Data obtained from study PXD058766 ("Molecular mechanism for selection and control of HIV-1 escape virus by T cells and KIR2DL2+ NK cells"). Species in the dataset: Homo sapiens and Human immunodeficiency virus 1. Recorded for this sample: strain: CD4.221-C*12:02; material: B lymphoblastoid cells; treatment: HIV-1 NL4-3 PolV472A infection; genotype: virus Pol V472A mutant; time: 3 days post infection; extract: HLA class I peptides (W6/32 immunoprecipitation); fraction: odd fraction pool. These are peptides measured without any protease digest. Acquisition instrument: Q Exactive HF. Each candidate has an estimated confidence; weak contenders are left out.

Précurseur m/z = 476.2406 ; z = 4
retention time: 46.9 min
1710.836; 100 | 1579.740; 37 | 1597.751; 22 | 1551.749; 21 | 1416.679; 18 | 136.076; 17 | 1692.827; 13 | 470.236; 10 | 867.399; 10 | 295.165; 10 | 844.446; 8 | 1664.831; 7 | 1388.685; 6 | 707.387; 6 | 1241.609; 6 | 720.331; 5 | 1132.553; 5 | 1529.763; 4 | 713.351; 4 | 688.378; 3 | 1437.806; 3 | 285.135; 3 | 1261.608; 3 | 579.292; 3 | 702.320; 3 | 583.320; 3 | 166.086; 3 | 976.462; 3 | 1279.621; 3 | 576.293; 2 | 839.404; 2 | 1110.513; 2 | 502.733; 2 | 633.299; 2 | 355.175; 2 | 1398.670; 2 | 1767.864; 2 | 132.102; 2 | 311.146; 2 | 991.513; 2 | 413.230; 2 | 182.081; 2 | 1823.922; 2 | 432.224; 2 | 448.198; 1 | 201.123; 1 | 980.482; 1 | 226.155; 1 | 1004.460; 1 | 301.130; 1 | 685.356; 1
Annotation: 136.076: imm(Y) | 182.081: y1 | 201.123: b2 | 295.165: y2 | 1261.608: b13 | 1597.751: y15-NH3
Proposed peptide: TVSTCLDGQVIGSAKM(ox)LY (probable, 90%)
Modifications: oxidation on M16
Molecular formula: C81H136N20O28S2
Explained intensity: 15%
Bond coverage: 4 of 17
Protein: WD repeat- and FYVE domain-containing protein 4 (WDFY4, Q6ZS81)
Location: 1178-1195
Taxon: Homo sapiens
Stretches of unproven order: T1-V2, S3-S13, A14-M16